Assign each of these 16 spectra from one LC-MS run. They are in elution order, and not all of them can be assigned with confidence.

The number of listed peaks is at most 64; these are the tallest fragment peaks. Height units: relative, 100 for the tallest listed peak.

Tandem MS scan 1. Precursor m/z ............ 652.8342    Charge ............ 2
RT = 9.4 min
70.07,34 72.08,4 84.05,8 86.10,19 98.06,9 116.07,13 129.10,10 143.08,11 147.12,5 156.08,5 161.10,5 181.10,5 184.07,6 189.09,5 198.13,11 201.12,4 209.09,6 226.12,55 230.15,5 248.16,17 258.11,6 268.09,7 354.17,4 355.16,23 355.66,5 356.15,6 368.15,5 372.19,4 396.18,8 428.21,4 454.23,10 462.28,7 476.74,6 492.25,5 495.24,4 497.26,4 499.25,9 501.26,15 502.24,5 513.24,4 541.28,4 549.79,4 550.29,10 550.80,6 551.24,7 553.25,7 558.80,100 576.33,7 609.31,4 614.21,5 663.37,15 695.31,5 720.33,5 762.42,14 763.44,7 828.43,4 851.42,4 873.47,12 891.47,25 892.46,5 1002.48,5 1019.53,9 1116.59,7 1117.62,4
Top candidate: STPQEVSNTITK
Estimated confidence: 0.99
Modifications: none | Precursor error: -6.2 ppm | Bond coverage: 10 of 11 | Organism: Apis mellifera | Specificity: one end was not made by the enzyme
Fragment matches: Imm-V = 72.08, Imm-E-H2O = 84.05, y1-H2O = 129.10, y1 = 147.12, a2 = 161.10, b2 = 189.09, internal PQ = 226.12, y2-H2O = 230.15, y2 = 248.16, internal QE = 258.11, internal PQE = 355.16, b4-H2O = 396.18, internal PQEV = 454.23, y4 = 462.28, y9-H2O^2+ = 501.26, y10-H2O^2+ = 549.79, y10-NH3^2+ = 550.29, y10^2+ = 558.80, y5 = 576.33, y11^2+ = 609.31, y6 = 663.37, y7 = 762.42, y7 13C = 763.44, y8-H2O = 873.47, y8 = 891.47, y8 13C = 892.46, y9-NH3 = 1002.48, y9 = 1019.53, y10 = 1116.59, y10 13C = 1117.62

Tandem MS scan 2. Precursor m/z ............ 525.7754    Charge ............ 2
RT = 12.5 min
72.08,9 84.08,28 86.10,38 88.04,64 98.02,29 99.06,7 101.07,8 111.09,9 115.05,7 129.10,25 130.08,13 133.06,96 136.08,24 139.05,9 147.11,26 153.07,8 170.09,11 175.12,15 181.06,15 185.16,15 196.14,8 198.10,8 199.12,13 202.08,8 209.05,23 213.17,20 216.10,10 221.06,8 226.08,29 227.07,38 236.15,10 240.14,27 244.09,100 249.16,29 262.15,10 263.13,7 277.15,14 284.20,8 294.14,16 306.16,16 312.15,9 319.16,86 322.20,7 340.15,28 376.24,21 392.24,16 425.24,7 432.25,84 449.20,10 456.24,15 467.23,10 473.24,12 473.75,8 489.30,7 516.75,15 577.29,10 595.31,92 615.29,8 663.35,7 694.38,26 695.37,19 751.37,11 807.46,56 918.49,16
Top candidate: DQLVYLGDK
Estimated confidence: 0.99
Modifications: none | Precursor error: -2.9 ppm | Bond coverage: 7 of 8 | Organism: Apis mellifera | Specificity: one end was not made by the enzyme
Fragment matches: Imm-V = 72.08, Imm-K-NH3 = 84.08, Imm-L/I = 86.10, a1 = 88.04, Imm-Q = 101.07, y1-H2O = 129.10, y1-NH3 = 130.08, Imm-Y = 136.08, y1 = 147.11, a2 = 216.10, b2-H2O = 226.08, b2-NH3 = 227.07, b2 = 244.09, internal YL-CO = 249.16, y2 = 262.15, internal YL = 277.15, y3 = 319.16, b3-NH3 = 340.15, y4 = 432.25, internal YLGD = 449.20, b4 = 456.24, y5-H2O = 577.29, y5 = 595.31, y6 = 694.38, y6 13C = 695.37, y7 = 807.46, y8-NH3 = 918.49

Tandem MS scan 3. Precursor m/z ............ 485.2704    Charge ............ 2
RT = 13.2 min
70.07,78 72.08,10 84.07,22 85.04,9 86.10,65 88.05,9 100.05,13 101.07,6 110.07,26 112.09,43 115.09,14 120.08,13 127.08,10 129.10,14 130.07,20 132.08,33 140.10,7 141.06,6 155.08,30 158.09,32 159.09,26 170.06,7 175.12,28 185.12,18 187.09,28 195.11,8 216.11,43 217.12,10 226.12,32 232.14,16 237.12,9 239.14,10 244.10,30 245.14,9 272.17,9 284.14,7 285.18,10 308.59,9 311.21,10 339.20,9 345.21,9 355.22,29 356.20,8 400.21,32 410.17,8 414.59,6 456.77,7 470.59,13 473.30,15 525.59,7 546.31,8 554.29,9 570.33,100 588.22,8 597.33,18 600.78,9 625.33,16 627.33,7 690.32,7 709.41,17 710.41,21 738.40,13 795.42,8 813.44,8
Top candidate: GWRPGAIGR
Estimated confidence: 0.99
Modifications: none | Precursor error: -4.3 ppm | Bond coverage: 8 of 8 | Organism: Apis mellifera | Specificity: one end was not made by the enzyme
Fragment matches: Imm-P = 70.07, Imm-L/I = 86.10, Imm-R-NH3 = 112.09, internal PG-CO = 127.08, internal PG = 155.08, y1-NH3 = 158.09, Imm-W = 159.09, y1 = 175.12, a2 = 216.11, internal PGA = 226.12, y2 = 232.14, b2 = 244.10, internal PGAI = 339.20, y3 = 345.21, y7-NH3^2+ = 355.22, b3 = 400.21, y8^2+ = 456.77, y5 = 473.30, b5 = 554.29, y6 = 570.33, a6 = 597.33, b6 = 625.33, y7-NH3 = 709.41, a7 = 710.41, b7 = 738.40, b8 = 795.42

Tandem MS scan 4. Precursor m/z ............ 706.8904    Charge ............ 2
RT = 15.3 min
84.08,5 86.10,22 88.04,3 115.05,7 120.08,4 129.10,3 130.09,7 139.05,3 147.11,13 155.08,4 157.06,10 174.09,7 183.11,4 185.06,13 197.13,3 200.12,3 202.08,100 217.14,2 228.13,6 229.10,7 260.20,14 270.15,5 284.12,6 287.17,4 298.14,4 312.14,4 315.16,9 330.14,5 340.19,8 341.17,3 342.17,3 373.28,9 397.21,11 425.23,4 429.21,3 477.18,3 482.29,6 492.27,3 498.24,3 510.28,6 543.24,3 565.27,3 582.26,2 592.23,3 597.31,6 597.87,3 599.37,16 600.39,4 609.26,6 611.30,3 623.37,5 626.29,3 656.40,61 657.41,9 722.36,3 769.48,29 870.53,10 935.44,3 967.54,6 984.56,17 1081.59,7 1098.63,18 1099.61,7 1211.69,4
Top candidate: SNINNTIGPELIK
Estimated confidence: 0.99
Modifications: none | Precursor error: -0.6 ppm | Bond coverage: 10 of 12 | Organism: Apis mellifera | Specificity: one end was not made by the enzyme
Fragment matches: Imm-K-NH3 = 84.08, Imm-L/I = 86.10, y1-H2O = 129.10, y1-NH3 = 130.09, y1 = 147.11, internal GP = 155.08, a2 = 174.09, b2-NH3 = 185.06, b2 = 202.08, internal NI = 228.13, internal NN = 229.10, y2 = 260.20, internal GPE = 284.12, a3 = 287.17, b3-NH3 = 298.14, b3 = 315.16, internal NNT = 330.14, internal PEL = 340.19, internal NIN = 342.17, y3 = 373.28, internal IGPE = 397.21, b4 = 429.21, b5 = 543.24, y5 = 599.37, b6-H2O = 626.29, y6 = 656.40, y7 = 769.48, y8 = 870.53, y9-NH3 = 967.54, y9 = 984.56, y10-NH3 = 1081.59, y10 = 1098.63, y10 13C = 1099.61, y11 = 1211.69

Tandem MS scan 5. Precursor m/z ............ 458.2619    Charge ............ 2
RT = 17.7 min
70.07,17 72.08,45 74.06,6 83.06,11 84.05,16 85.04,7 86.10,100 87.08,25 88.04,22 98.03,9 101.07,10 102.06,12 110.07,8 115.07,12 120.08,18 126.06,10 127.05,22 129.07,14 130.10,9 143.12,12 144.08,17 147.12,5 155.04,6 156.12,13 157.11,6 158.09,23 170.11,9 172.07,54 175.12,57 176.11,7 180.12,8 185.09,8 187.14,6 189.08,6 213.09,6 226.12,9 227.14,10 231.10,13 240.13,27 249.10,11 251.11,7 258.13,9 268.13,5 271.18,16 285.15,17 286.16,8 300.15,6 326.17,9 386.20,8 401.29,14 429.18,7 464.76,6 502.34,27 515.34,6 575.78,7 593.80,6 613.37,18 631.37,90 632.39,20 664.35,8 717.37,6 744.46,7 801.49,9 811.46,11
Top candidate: NGIETLLR
Estimated confidence: 0.90
Modifications: none | Precursor error: -10.1 ppm | Bond coverage: 6 of 7 | Organism: Apis mellifera
Fragment matches: Imm-T = 74.06, Imm-E-H2O = 84.05, Imm-L/I = 86.10, Imm-E = 102.06, a2 = 144.08, b2-NH3 = 155.04, y1-H2O = 157.11, y1-NH3 = 158.09, b2 = 172.07, y1 = 175.12, b3-NH3 = 268.13, y2-NH3 = 271.18, b3 = 285.15, b3 13C = 286.16, internal GIE = 300.15, y3 = 401.29, y4 = 502.34, y5-H2O = 613.37, y5 = 631.37, y5 13C = 632.39, y6 = 744.46, y7 = 801.49

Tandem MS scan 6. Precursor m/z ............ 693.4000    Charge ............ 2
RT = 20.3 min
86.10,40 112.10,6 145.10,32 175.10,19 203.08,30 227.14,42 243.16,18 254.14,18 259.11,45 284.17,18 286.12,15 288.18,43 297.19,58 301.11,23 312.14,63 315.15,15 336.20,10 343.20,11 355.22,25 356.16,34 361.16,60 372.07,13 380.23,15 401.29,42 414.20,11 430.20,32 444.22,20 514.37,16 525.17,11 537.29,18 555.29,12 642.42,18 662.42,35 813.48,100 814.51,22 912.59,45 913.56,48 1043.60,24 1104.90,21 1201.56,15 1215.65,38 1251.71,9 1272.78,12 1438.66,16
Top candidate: IGTAMVGNQLIIR
Estimated confidence: 0.99
Modifications: none | Precursor error: -0.4 ppm | Bond coverage: 7 of 12 | Organism: Apis mellifera | Specificity: one end was not made by the enzyme
Fragment matches: Imm-L/I = 86.10, b3-H2O = 254.14, b4 = 343.20, y3 = 401.29, y4 = 514.37, b6-H2O = 555.29, y5 = 642.42, y7 = 813.48, y8 = 912.59, y9 = 1043.60, y11 = 1215.65

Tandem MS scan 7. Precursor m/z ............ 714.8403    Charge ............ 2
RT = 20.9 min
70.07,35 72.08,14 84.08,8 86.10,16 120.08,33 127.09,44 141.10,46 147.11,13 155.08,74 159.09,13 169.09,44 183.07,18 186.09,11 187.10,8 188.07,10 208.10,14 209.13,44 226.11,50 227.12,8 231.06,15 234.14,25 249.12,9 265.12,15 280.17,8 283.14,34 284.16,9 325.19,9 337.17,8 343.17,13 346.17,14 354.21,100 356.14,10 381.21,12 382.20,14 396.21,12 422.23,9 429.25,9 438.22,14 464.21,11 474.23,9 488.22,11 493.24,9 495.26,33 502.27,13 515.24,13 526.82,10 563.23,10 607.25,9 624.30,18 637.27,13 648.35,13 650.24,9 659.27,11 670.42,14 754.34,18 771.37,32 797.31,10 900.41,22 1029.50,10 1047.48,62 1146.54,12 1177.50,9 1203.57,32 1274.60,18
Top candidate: GPAGVFEFENFSK
Estimated confidence: 0.99
Modifications: none | Precursor error: -4.3 ppm | Bond coverage: 11 of 12 | Organism: Apis mellifera | Specificity: one end was not made by the enzyme
Fragment matches: Imm-P = 70.07, Imm-K-NH3 = 84.08, Imm-F = 120.08, a2 = 127.09, internal PA-CO = 141.10, y1 = 147.11, b2 = 155.08, internal PA = 169.09, b3-H2O = 208.10, b3 = 226.11, y2 = 234.14, b4-H2O = 265.12, b4 = 283.14, internal PAGV = 325.19, a5 = 354.21, y3 = 381.21, b5 = 382.20, y4 = 495.26, y8-H2O^2+ = 515.24, y5-NH3 = 607.25, y5 = 624.30, y6-NH3 = 754.34, y6 = 771.37, y7 = 900.41, y8-H2O = 1029.50, y8 = 1047.48, y9 = 1146.54, b11-H2O = 1177.50, y10 = 1203.57, y11 = 1274.60

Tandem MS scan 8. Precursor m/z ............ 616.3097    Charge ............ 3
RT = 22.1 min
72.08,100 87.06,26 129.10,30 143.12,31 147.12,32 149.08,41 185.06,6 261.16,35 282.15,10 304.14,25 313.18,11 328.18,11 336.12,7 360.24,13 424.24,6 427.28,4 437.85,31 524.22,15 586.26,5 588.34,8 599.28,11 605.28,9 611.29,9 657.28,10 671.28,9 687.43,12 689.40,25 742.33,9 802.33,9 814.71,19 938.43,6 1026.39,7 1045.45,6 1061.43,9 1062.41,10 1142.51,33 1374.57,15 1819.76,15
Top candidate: GIHSEMFSDGVVDLVNK
Estimated confidence: 0.85
Modifications: none | Precursor error: +7.7 ppm | Bond coverage: 7 of 16 | Organism: Apis mellifera | Specificity: one end was not made by the enzyme
Fragment matches: Imm-V = 72.08, Imm-N = 87.06, a2 = 143.12, y1 = 147.12, y2 = 261.16, internal VDL = 328.18, y5 = 588.34, y6 = 687.43, b7 = 802.33, b10 = 1061.43, b11-H2O = 1142.51, b13 = 1374.57

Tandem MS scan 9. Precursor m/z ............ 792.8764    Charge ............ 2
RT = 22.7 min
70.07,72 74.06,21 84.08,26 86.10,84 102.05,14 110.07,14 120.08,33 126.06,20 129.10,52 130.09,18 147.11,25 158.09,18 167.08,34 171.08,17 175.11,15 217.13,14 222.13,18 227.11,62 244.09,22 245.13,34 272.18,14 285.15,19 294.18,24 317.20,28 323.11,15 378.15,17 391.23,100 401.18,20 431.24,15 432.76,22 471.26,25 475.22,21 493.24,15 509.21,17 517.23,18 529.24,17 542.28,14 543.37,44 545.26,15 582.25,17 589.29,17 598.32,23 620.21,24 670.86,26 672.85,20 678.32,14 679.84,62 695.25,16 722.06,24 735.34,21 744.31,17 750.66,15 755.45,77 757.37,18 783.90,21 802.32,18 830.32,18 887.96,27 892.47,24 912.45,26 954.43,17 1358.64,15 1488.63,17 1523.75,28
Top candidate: PEYGMDHPDIIAAR
Estimated confidence: 0.80
Fragment matches: Imm-L/I = 86.10, y1-NH3 = 158.09, b2 = 227.11, y3 = 317.20, y5 = 543.37, y11-H2O^2+ = 589.29, y11^2+ = 598.32, y12^2+ = 679.84, y13-H2O^2+ = 735.34, y7 = 755.45, parent-H2O^2+ = 783.90, a7 = 802.32, b7 = 830.32, y12 = 1358.64

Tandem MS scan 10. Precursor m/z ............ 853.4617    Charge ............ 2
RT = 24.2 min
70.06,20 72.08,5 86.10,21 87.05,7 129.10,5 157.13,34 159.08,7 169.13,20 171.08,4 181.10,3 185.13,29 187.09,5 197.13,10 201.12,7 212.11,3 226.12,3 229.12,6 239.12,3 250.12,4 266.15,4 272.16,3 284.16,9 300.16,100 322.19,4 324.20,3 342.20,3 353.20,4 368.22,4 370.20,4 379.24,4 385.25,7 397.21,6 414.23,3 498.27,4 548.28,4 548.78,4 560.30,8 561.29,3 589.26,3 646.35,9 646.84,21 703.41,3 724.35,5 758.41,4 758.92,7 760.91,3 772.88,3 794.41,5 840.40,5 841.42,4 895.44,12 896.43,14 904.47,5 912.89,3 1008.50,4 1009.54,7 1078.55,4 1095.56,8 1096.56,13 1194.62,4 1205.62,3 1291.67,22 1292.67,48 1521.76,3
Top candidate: AIDLPVSITAYHTFR at M+2
Estimated confidence: 0.99
Modifications: none | Bond coverage: 10 of 14 | Organism: Apis mellifera
Fragment matches: Imm-P = 70.06, Imm-V = 72.08, Imm-L/I = 86.10, a2 = 157.13, internal PV-CO = 169.13, b2 = 185.13, internal PV = 197.13, internal SI = 201.12, internal ID = 229.12, internal HT = 239.12, internal PVS-H2O = 266.15, a3 = 272.16, internal PVS = 284.16, b3 = 300.16, y2 = 322.19, internal IDL = 342.20, y9^2+ = 548.28, y9^2+ 13C = 548.78, y4 = 560.30, y11^2+ = 646.35, y11^2+ 13C = 646.84, y6 = 794.41, y7 = 895.44, y7 13C = 896.43, y8 = 1008.50, y9-NH3 = 1078.55, y9 = 1095.56, y9 13C = 1096.56, y10 = 1194.62, y11 = 1291.67, y11 13C = 1292.67

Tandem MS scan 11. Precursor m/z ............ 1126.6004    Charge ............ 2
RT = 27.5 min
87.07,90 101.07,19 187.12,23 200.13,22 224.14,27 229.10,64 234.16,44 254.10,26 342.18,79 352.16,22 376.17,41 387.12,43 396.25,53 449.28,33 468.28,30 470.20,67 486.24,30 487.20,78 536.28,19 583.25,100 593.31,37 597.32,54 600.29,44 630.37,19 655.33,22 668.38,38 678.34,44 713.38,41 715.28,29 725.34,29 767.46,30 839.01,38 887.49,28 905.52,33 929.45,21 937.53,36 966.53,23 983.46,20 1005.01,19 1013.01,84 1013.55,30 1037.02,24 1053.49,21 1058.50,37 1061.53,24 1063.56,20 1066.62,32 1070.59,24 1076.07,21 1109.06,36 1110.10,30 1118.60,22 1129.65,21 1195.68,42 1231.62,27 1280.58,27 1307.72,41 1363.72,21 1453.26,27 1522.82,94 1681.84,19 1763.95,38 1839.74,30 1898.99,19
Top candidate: INNFGALSQLEQGIVAHDVVK
Estimated confidence: 0.90
Modifications: none | Precursor error: -4.4 ppm | Bond coverage: 9 of 20 | Organism: Apis mellifera | Specificity: one end was not made by the enzyme
Fragment matches: Imm-Q = 101.07, a2 = 200.13, b3 = 342.18, internal HDV = 352.16, y5 = 597.32, b6-NH3 = 600.29, y6 = 668.38, b7-NH3 = 713.38, y7 = 767.46, y9 = 937.53, y19^2+ = 1013.01, y20-NH3^2+ = 1061.53, y12 = 1307.72, y14 = 1522.82, y17 = 1763.95

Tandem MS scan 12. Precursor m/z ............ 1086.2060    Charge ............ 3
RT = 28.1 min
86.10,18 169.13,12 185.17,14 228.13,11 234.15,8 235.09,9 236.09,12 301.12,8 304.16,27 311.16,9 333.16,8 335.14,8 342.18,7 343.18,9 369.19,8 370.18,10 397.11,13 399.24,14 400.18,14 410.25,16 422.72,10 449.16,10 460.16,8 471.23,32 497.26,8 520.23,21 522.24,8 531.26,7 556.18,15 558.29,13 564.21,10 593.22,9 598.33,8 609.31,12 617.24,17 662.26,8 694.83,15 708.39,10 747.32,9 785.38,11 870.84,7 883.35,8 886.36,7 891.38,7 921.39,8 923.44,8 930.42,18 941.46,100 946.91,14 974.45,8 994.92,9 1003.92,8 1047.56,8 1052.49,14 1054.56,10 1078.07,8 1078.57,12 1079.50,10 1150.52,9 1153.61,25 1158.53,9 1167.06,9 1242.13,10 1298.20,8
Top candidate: MMNADVIQAEPVGDGVINNIVIPPGAVSEER and a sodium ion in place of a proton (+21.982 Da), position not fixed by the fragments
Estimated confidence: 0.40
Fragment matches: internal GAV = 228.13, a2 = 235.09, y2 = 304.16, internal INN = 342.18, internal NADV = 400.18, y8^2+ = 422.72, y9^2+ = 471.23, y4 = 520.23, b6 = 662.26, b8-NH3 = 886.36, y9-H2O = 923.44, y9 = 941.46, b9 = 974.45, y10 = 1054.56, y11 = 1153.61, y25^2+ = 1298.20

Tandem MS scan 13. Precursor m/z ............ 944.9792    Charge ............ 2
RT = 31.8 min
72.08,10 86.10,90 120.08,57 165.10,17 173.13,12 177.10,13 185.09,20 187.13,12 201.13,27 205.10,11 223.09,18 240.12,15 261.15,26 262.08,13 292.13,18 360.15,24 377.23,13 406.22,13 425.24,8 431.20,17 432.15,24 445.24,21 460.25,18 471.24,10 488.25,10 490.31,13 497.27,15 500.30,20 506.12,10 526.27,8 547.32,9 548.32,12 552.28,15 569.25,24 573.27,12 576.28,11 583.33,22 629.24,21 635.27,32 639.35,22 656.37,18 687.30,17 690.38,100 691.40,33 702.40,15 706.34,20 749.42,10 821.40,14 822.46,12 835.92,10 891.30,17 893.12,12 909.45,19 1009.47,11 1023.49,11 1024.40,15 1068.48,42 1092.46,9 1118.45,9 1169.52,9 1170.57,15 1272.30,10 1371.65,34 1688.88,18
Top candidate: LSGFLTTFNSMPFDIAK
Estimated confidence: 0.75
Fragment matches: Imm-L/I = 86.10, Imm-F = 120.08, a2 = 173.13, b2 = 201.13, internal SGF = 292.13, internal PFD = 360.15, b5-H2O = 500.30, y5-NH3 = 576.28, y6 = 690.38, b7-H2O = 702.40, y7 = 821.40, y15-H2O^2+ = 835.92, y10 = 1169.52, y12 = 1371.65, y15 = 1688.88

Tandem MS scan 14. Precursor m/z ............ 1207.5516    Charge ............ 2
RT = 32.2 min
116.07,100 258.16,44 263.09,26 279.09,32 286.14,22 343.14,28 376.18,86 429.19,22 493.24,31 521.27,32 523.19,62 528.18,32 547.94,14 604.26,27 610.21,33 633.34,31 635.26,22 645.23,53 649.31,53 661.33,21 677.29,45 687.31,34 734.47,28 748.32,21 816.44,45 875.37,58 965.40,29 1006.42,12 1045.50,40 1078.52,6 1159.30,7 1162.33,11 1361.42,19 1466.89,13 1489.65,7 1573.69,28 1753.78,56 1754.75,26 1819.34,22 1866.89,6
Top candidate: DFLGDIYTEESVSALSSFYDR
Estimated confidence: 0.90
Modifications: none | Precursor error: -3.1 ppm | Bond coverage: 6 of 20 | Specificity: one end was not made by the enzyme
Fragment matches: internal LGD = 286.14, b3 = 376.18, b6 = 661.33, y5 = 687.31, y9 = 1045.50, y13 = 1489.65, y14-NH3 = 1573.69, y15 = 1753.78, y16 = 1866.89

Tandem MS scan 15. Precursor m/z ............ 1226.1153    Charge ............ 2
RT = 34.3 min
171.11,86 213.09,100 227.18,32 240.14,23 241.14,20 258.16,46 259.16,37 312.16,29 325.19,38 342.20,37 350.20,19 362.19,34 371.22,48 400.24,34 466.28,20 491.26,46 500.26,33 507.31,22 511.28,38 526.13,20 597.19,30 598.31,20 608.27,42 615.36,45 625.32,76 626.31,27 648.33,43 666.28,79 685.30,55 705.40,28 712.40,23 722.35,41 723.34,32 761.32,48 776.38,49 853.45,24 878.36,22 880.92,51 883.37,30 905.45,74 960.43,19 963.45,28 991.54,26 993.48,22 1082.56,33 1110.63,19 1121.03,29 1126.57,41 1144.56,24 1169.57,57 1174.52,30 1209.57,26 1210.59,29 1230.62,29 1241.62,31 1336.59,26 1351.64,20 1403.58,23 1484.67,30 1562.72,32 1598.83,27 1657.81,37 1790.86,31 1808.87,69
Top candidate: ISGLGTNPLSLGMGASGGDKFLLDM
Estimated confidence: 0.90
Modifications: none | Precursor error: -1.0 ppm | Bond coverage: 8 of 24 | Organism: Apis mellifera | Specificity: one end was not made by the enzyme
Fragment matches: b3-H2O = 240.14, internal NPL = 325.19, internal LLD = 342.20, b4 = 371.22, y4 = 491.26, b6-H2O = 511.28, b7-H2O = 625.32, b7-NH3 = 626.31, b8-NH3 = 723.34, b9 = 853.45, y10 = 1082.56, b12 = 1110.63, y24^2+ = 1169.57, y12 = 1210.59, b13 = 1241.62, y18-H2O = 1790.86, y18 = 1808.87

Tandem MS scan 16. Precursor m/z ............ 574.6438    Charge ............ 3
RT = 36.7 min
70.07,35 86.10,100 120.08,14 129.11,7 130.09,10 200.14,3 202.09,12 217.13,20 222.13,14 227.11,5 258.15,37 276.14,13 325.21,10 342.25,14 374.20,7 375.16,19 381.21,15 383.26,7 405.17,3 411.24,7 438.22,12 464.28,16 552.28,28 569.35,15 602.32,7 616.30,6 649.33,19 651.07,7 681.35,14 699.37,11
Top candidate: SPIISAFLMIPFEEK
Estimated confidence: 0.60
Fragment matches: Imm-P = 70.07, Imm-L/I = 86.10, Imm-F = 120.08, y1-NH3 = 130.09, y2-H2O = 258.15, y7-H2O^2+ = 438.22, y4 = 552.28, b6 = 569.35, y5 = 649.33

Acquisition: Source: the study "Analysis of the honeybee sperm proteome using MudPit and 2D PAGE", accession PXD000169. The sample analysed here came from Apis mellifera. Sample conditions: material: sperm; time: adult male, 2-3 weeks after emergence; method: MudPIT, strong cation exchange then C18, Agilent QTOF. Protein cleavage by trypsin.